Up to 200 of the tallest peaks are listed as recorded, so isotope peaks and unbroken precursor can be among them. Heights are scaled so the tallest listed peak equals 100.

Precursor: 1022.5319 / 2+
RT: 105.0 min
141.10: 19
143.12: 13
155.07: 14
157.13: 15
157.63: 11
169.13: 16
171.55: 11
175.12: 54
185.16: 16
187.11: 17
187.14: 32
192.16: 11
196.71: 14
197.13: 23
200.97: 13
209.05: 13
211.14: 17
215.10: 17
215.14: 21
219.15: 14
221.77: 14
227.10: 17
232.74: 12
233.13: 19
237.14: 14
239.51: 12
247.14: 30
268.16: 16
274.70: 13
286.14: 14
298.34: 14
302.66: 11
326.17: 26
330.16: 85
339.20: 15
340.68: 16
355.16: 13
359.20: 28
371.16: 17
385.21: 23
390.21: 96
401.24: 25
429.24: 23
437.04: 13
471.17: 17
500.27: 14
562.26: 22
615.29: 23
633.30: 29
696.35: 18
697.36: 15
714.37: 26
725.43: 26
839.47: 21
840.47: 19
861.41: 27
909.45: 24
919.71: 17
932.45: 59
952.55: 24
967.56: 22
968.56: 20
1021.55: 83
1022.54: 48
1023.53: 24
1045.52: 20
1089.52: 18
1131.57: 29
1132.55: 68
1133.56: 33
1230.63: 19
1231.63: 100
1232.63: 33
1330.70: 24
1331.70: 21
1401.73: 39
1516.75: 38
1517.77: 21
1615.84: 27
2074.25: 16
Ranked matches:
* TLDVVDAVVSLAEVAGN(+0.98)QSR	98%
Modifications: deamidation on N17
Formula: C86H146N24O33
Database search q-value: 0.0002
Source protein: CRISPR-associated protein Cas7/Cst2/DevR (devR, A0A0K2GBH8)
Position in protein: 198-217
Organism: Nitrospira moscoviensis
Neutral mass: 2043.049 Da
Ion assignments: 175.12 y1, 187.11 int(VS), 187.14 a2, 197.13 b2-H2O, 215.10 int(DV), 215.14 b2, 286.14 int(VDA), 330.16 b3, 385.21 int(VVDA), 390.21 y3, 401.24 a4, 429.24 b4, 562.26 y5, 615.29 y6-H2O, 633.30 y6, 696.35 b7-H2O, 697.36 b7-H2O+i, 714.37 b7, 861.41 y8, 932.45 y9, 1022.54 precursor²⁺, 1045.52 y10, 1132.55 y11, 1133.56 y11+i, 1231.63 y12, 1232.63 y12+i, 1330.70 y13, 1331.70 y13+i, 1401.73 y14, 1516.75 y15, 1517.77 y15+i, 1615.84 y16

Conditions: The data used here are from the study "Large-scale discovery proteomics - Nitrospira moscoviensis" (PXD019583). Species: Nitrospira moscoviensis. Sample details: run type: fraction series; strain: M-1; genome: NZ_CP011801.1; material: cells; medium: NOB mineral salts medium with nitrite; setting: membrane bioreactor, steady state; extract: soluble protein fraction, high pH reversed-phase fractionated; fraction: high pH fraction 6. Protease for the digest: trypsin. Measured on Q Exactive.